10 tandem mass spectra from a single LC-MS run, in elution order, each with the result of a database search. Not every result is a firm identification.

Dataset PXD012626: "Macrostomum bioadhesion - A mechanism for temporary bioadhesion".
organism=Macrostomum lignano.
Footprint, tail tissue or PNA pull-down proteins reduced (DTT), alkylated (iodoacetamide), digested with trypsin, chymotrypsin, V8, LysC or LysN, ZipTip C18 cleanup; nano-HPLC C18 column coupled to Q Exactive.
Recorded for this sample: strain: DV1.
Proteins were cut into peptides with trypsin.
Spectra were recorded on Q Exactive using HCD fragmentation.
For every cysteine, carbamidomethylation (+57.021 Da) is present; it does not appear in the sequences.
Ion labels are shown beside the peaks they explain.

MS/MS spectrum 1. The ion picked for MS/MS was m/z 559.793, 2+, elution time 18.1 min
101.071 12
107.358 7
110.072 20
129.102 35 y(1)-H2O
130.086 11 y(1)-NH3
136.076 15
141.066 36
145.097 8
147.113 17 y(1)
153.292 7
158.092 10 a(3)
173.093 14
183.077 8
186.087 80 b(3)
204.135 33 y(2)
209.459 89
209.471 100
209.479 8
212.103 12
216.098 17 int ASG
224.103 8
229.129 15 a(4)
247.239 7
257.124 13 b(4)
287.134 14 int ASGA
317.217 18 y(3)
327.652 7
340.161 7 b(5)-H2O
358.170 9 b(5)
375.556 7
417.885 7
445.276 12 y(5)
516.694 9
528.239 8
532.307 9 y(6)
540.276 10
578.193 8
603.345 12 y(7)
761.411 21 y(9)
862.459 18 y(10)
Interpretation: GGAATGTASGAIGK
Conf.: almost certain
Alternative assignments: none found
Molecular formula: C45H79N15O18; Share of listed intensity explained: 46%; Backbone bonds with an ion: 9 of 13; Residues the ladder does not order: G1-A3, G6-T7, G10-A11

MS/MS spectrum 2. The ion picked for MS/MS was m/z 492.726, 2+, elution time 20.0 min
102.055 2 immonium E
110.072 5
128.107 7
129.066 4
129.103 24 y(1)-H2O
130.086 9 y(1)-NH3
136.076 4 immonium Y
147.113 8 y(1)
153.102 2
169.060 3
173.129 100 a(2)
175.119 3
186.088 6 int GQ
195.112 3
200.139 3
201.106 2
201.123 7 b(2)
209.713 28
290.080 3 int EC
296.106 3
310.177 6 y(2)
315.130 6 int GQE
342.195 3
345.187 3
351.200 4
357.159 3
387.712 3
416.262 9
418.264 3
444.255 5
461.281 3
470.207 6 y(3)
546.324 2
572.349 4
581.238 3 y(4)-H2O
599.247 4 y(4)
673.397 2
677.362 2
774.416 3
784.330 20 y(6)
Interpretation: SIGQECYK
Conf.: almost certain
Alternative assignments: none found
Molecular formula: C41H65N11O15S; Share of listed intensity explained: 65%; Backbone bonds with an ion: 5 of 7; Species: Macrostomum lignano; Residues the ladder does not order: S1-I2, G3-Q4

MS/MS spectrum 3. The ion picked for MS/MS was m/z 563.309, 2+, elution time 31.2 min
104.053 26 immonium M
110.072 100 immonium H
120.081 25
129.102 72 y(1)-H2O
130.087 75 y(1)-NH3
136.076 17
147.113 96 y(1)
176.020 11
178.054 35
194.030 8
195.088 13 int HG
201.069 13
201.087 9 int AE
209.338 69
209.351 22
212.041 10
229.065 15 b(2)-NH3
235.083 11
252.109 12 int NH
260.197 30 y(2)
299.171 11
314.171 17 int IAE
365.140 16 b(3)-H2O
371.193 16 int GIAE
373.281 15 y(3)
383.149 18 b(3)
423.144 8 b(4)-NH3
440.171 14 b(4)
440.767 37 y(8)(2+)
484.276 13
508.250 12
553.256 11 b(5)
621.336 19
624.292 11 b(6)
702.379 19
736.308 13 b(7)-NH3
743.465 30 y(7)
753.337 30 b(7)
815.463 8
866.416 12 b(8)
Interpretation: MNHGIAELIK
Conf.: almost certain
Alternative assignments: none found
Molecular formula: C49H84N14O14S; Share of listed intensity explained: 69%; Backbone bonds with an ion: 8 of 9; Residues the ladder does not order: M1-N2

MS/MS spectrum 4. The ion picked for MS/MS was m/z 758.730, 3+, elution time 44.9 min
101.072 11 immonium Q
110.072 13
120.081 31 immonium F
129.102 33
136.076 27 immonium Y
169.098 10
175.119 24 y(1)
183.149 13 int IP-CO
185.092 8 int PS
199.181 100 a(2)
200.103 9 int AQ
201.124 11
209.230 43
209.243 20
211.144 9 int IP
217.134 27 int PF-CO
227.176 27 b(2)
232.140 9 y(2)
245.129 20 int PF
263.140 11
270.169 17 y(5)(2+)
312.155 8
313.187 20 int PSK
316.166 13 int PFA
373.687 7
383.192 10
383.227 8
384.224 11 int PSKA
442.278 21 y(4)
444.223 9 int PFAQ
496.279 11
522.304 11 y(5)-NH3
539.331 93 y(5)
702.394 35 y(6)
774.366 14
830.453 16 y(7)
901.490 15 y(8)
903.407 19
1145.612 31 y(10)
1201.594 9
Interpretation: LIPSKAMCVEPFAQYPPLGR
Conf.: highly likely
Alternative assignments: none found
Molecular formula: C104H164N26O27S2; Share of listed intensity explained: 73%; Backbone bonds with an ion: 9 of 19; Residues the ladder does not order: P3-E10, P11-F12, P17-L18

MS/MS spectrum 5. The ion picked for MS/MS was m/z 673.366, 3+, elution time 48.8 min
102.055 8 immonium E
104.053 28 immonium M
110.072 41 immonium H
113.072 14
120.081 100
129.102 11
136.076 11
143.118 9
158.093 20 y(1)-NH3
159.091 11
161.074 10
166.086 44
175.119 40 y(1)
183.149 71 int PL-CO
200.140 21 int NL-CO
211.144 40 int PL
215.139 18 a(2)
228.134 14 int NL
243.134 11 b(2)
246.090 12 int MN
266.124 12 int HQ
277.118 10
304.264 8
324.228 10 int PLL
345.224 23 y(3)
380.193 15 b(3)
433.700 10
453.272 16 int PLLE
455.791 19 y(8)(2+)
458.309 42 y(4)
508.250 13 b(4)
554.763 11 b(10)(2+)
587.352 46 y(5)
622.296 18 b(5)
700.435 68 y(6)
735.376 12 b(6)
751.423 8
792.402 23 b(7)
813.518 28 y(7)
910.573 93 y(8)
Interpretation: IEHQNLGMNAPLLEIGLR
Conf.: almost certain
Alternative assignments: none found
Molecular formula: C88H148N26O26S; Share of listed intensity explained: 76%; Backbone bonds with an ion: 13 of 17; Residues the ladder does not order: I1-E2, M8-A10, G16-L17

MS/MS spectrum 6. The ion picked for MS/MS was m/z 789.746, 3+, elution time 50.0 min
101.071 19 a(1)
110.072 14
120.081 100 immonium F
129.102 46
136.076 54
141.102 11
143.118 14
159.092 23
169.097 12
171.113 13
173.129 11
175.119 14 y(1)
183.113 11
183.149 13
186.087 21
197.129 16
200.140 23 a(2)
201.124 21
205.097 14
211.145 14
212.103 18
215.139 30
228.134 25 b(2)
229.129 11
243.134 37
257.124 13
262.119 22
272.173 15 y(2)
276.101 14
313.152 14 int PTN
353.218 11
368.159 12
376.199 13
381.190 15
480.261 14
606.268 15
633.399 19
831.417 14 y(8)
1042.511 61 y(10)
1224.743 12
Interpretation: QVGIIGFPTNLGQPNSGVQMGPR
Conf.: about even
Alternative assignments: none found

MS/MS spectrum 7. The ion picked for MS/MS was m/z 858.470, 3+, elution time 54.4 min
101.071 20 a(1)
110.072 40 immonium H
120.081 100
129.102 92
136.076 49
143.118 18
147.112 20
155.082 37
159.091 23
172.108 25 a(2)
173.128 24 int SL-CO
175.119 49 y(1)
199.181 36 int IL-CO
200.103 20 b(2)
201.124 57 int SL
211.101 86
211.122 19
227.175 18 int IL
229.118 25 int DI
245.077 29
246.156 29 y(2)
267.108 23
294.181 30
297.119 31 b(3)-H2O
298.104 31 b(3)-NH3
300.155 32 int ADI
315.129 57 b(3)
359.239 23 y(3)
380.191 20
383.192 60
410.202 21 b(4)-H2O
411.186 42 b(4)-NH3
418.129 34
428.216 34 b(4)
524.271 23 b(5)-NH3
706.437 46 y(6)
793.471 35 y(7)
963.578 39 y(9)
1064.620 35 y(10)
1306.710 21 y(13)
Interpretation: QADILLANSLDLGNATGLSPHLLAR
Conf.: highly likely
Alternative assignments: none found
Molecular formula: C112H189N33O36; Share of listed intensity explained: 56%; Backbone bonds with an ion: 11 of 24; Residues the ladder does not order: Q1-A2, L5-L12, G13-A15, G17-L18, P20-L22

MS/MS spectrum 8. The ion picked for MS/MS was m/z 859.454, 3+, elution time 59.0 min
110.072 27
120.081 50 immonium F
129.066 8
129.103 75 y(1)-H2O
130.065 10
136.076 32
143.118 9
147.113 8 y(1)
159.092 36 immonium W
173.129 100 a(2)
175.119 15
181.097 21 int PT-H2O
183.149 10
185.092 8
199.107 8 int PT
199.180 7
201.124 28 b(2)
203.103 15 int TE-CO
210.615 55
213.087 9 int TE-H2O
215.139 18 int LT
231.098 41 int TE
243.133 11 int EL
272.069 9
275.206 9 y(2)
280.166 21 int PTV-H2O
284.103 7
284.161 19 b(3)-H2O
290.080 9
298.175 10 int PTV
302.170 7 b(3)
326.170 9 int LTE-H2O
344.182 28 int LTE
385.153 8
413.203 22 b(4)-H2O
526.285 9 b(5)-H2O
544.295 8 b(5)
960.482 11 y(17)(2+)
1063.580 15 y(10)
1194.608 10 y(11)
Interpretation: SLTELLPTVWNQMGPESFASLKK
Conf.: highly likely
Alternative assignments: none found
Molecular formula: C117H186N28O35S; Share of listed intensity explained: 74%; Backbone bonds with an ion: 8 of 22; Residues the ladder does not order: S1-L2, E4-L5, P7-Q12, G14-L21

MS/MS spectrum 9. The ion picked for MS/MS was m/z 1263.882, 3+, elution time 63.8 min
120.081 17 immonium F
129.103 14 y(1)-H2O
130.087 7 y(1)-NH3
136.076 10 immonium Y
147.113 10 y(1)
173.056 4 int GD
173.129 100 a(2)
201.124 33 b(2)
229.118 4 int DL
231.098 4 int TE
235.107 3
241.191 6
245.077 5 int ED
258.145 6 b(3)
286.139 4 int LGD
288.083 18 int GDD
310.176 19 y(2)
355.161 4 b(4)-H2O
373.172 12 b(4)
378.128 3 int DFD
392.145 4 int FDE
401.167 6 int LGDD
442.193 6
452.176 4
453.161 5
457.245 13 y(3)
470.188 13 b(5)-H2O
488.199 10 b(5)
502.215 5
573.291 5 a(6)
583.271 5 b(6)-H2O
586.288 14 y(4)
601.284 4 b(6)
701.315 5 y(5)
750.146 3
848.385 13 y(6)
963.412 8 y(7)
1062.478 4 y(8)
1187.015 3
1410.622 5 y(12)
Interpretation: SLGDDLTEEDIDDMIRETDTDGSGFVDFDEFYK
Conf.: highly likely
Alternative assignments: none found
Molecular formula: C162H237N37O66S; Share of listed intensity explained: 92%; Backbone bonds with an ion: 14 of 32; Residues the ladder does not order: S1-L2, T7-D21, G22-F25

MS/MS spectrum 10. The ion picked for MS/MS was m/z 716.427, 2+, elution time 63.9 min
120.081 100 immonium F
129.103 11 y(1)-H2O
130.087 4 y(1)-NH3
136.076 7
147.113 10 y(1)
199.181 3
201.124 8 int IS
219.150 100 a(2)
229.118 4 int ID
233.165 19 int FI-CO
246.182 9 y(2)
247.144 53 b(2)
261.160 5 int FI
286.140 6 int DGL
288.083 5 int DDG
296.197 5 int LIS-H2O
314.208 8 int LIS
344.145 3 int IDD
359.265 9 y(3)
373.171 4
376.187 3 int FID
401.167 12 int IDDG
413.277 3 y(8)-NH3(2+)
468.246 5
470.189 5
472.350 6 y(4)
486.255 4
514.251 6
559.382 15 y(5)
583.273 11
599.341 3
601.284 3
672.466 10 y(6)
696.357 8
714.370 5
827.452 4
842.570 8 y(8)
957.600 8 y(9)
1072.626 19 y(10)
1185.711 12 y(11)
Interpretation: VFIDDGLISLLVK
Conf.: almost certain
Alternative assignments: none found
Molecular formula: C68H114N14O19; Share of listed intensity explained: 87%; Backbone bonds with an ion: 10 of 12; Residues the ladder does not order: V1-F2, G6-L7